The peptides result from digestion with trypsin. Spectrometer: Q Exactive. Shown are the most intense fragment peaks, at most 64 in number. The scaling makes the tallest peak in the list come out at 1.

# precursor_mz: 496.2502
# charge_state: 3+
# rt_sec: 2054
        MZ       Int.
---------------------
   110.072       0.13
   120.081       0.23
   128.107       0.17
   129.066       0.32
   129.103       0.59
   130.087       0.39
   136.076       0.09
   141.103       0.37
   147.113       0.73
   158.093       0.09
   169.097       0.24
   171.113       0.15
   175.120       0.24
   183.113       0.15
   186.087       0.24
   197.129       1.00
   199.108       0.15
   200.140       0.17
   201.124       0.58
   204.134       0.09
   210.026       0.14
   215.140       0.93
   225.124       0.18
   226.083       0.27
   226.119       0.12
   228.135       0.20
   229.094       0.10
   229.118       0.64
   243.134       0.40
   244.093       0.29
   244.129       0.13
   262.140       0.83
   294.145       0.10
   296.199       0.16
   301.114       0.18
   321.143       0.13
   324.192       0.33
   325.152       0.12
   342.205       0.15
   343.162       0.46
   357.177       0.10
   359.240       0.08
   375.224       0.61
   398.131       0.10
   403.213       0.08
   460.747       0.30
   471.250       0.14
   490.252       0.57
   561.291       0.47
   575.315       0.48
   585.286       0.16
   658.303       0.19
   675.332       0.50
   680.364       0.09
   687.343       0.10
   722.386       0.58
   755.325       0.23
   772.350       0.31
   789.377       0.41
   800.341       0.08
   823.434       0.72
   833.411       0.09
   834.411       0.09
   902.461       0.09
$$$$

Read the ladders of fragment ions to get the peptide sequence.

Precursor m/z 496.2502, charge 3+, neutral mass 1485.729 Da.

y series | from C-terminus | start H2O + H+ (19.018):
y1 147.113: +128.095 = K
y2 262.140: +115.027 = D
y3 375.224: +113.084 = L/I
y4 490.252: +115.028 = D
y5 561.291: +71.039 = A
y6 675.332: +114.041 = N
y7 789.377: +114.045 = N
y8 902.461: +113.084 = L/I
Going from the last y ion to the whole peptide (MH+): 584.28 = an unread stretch

The b-ion series, read from the N-terminus, with a start of 1.007 (one proton):
b2 243.134: +242.127 = possibly E + L/I, or K + N
b3 342.205: +99.071 = V
b4 471.250: +129.045 = E
b5 585.286: +114.036 = N

Partial sequence: <gap 242.127>VENLNNADLDK. Any L could be I.

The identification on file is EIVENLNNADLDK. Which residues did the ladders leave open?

- EI: calculated 242.127, observed 242.127
Total: 1485.731 Da calculated, 1485.729 Da from the precursor.

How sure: high
Interpreted peaks:
129.103: y1-H2O
130.087: y1-NH3
147.113: y1
158.093: int(NA-CO)
186.087: int(NA)
200.140: int(NL-CO)
201.124: int(VE-CO)
215.140: a2
225.124: b2-H2O
226.083: int(EN-H2O)
228.135: int(NL)
229.094: int(NN)
229.118: int(VE)
243.134: b2
244.093: int(EN)
244.129: y2-H2O
262.140: y2
301.114: int(NAD)
324.192: b3-H2O
325.152: int(VEN-H2O)
342.205: b3
343.162: int(VEN)
357.177: int(ENL)
375.224: y3
471.250: b4
490.252: y4
561.291: y5
585.286: b5
658.303: y6-NH3
675.332: y6
680.364: b6-H2O
772.350: y7-NH3
789.377: y7
902.461: y8